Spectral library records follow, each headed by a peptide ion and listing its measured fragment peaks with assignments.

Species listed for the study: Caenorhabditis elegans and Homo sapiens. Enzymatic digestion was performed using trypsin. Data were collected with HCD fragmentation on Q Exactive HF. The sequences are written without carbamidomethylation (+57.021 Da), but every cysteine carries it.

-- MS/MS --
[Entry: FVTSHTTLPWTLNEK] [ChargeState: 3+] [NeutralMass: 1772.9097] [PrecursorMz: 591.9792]
m/z RA Ion
125.071 68
129.102 201 y1-H2O
130.066 80 y2-NH3++
130.087 116 y1-NH3
136.076 155
143.118 80
147.113 221 y1
152.057 52
158.093 53
159.078 52
159.093 62 imm(W)
165.102 140
169.134 75
171.114 56
173.129 54
175.119 236
185.165 83
187.144 999
197.128 59
199.181 53
201.124 95
215.139 373
219.149 430 a2
225.099 72
228.135 50
230.115 59
240.135 53
244.093 55
247.143 115 b2
249.125 95
256.146 106
258.146 81 y2-H2O
276.134 81
276.160 67
277.119 195
284.138 131
326.146 84 internal-TSH
345.226 50
373.172 67 y3-NH3
385.189 81 internal-PWT
390.198 205 y3
402.213 66
435.228 53 b4
444.235 172 b8++
503.284 122 y4
510.228 63
537.315 325
604.331 345 y5
641.327 73
661.347 62 y11-H2O++
666.430 65
693.370 436
707.425 57
738.358 65
756.367 125 b7-H2O
774.380 69 b7
790.405 152 y6
794.450 142
804.402 70
821.429 171
869.456 95 b8-H2O
887.462 320 b8
907.534 103
968.498 463
Confidence: 0.99